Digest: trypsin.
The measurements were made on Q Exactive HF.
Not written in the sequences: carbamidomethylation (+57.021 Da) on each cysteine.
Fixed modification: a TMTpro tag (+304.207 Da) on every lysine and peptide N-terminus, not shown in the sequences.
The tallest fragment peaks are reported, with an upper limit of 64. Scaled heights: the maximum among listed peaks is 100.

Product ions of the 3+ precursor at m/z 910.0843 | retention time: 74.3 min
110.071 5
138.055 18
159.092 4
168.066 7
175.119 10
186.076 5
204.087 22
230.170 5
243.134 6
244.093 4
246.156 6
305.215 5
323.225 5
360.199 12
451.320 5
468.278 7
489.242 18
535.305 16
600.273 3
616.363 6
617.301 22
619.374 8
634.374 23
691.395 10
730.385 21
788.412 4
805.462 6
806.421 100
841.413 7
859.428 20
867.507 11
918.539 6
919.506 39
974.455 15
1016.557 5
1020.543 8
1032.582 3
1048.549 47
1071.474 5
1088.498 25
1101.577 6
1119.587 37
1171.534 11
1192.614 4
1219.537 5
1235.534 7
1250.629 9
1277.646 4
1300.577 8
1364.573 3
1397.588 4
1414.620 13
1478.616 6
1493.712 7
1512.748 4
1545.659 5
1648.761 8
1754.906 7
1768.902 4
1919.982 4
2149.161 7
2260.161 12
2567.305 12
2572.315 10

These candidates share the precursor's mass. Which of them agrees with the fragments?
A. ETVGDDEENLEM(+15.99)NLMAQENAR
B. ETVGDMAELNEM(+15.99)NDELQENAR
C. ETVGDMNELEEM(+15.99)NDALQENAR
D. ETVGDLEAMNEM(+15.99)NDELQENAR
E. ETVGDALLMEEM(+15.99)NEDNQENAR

Choose D, ETVGDLEAMNEM(+15.99)NDELQENAR.

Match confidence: 0.99
Peak identities:
175.12: y1
243.13: internal LE
244.09: internal NE
246.16: y2
305.22: intact tag
360.20: y3
489.24: y4
535.31: b2
600.27: y5-NH3
616.36: b3-H2O
617.30: y5
634.37: b3
691.40: b4
730.39: y6
788.41: b5-H2O
806.42: b5
841.41: y7-H2O
859.43: y7
919.51: b6
974.46: y8
1048.55: b7
1071.47: y9-NH3
1088.50: y9
1101.58: b8-H2O
1119.59: b8
1171.53: y10-CH4SO
1235.53: y10
1250.63: b9
1300.58: y11-CH4SO
1364.57: y11
1414.62: y12-CH4SO
1478.62: y12
1493.71: b11
1545.66: y13-CH4SO